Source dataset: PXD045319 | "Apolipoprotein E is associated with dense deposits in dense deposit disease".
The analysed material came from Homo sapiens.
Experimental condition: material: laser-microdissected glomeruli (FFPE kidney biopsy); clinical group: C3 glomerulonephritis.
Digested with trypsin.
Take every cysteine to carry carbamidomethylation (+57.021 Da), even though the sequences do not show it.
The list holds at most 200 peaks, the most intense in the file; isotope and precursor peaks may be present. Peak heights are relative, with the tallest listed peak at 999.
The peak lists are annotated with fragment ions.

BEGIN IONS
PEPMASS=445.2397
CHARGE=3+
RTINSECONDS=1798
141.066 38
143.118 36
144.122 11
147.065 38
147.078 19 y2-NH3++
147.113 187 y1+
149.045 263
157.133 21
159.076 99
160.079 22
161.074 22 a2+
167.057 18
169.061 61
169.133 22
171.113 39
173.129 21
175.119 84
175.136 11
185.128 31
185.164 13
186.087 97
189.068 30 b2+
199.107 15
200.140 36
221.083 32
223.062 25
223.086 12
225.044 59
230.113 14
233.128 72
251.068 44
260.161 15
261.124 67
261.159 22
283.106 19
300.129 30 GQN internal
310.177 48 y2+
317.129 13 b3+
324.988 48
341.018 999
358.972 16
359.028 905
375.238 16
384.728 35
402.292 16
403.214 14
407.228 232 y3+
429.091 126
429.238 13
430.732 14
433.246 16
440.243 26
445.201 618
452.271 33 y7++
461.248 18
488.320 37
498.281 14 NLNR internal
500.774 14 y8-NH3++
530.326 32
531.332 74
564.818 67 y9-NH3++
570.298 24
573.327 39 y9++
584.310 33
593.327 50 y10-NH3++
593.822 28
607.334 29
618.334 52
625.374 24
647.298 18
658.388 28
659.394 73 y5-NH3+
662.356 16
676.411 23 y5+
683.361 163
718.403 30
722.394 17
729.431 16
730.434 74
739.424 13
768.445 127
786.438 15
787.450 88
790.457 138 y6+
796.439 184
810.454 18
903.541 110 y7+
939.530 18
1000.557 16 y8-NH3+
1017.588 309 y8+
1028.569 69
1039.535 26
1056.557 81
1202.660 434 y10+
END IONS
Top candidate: MGQNLNRIPYK - secure
PTMs: none | Theoretical neutral mass: 1332.6972 Da | Share of listed intensity explained: 25% | Cleavages seen: 9 of 10 | Protein: Scaffold protein ILK (ILK, Q13418) | Order not shown by the fragments: R7-I8